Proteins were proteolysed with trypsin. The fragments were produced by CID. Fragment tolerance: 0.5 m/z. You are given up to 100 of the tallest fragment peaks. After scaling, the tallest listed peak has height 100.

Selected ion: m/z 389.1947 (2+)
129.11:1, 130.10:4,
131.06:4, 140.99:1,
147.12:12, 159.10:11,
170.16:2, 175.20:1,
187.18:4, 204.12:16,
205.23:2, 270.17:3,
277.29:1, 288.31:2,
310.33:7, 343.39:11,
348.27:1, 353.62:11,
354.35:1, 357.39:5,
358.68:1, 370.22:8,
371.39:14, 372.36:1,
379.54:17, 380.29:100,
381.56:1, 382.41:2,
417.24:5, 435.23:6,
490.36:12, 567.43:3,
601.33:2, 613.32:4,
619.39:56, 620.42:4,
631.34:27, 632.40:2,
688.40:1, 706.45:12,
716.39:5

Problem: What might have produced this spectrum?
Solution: ASEM(+15.99)PVK
How sure: very strong, 99%

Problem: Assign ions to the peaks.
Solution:
130.10 → y1-NH3
147.12 → y1
159.10 → b2
270.17 → b3-H2O
310.33 → y5(2+)
343.39 → y3
353.62 → y6(2+)
380.29 → prec-H2O(2+)
417.24 → b4-H2O
435.23 → b4
490.36 → y4
613.32 → b6-H2O
619.39 → y5
620.42 → y5 13C
631.34 → b6
632.40 → b6 13C
706.45 → y6

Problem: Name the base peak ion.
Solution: For m/z 380.29, the assignment is prec-H2O(2+): the whole peptide after loss of water.

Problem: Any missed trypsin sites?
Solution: There are none.

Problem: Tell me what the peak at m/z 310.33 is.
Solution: That's y5(2+) at m/z 310.33, in other words the last 5 residues (EMPVK), charge 2+.

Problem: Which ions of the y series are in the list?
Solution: y1, y3, y4, y5 and y6.